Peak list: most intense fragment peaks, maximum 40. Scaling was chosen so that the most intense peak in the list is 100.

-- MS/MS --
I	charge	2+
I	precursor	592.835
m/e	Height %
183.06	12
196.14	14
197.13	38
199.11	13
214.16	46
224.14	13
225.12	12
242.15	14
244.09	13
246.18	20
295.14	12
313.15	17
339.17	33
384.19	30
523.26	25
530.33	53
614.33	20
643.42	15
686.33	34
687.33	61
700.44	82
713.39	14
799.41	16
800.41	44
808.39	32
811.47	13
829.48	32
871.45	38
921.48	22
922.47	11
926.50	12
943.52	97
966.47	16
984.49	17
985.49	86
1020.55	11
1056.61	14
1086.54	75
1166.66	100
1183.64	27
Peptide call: QLNEGLGNLVK
Confidence in the match: 0.99
Other possibilities: none found
Backbone bonds with an ion: 7 of 10 | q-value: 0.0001 | From protein: Acetyl-CoA carboxylase, mitochondrial (HFA1, P32874) | Residues: 926-936
Explained peaks:
- 214.16: a2
- 224.14: b2-H2O
- 225.12: b2-NH3
- 242.15: b2
- 244.09: internal-NE
- 246.18: y2
- 339.17: b3-NH3
- 530.33: y5
- 643.42: y6
- 700.44: y7
- 808.39: b8-H2O
- 811.47: y8-H2O
- 829.48: y8
- 921.48: b9-H2O
- 922.47: b9-NH3
- 926.50: y9-NH3
- 943.52: y9
- 1020.55: b10-H2O
- 1056.61: y10

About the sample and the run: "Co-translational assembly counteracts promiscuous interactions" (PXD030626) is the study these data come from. Taxonomy: Saccharomyces cerevisiae. The sample: material: affinity pull-down eluate. Digested with trypsin. The instrument was Orbitrap Fusion Lumos. Peaks come from MaxQuant's processed lists, in which most multiply charged fragments are given as 1+.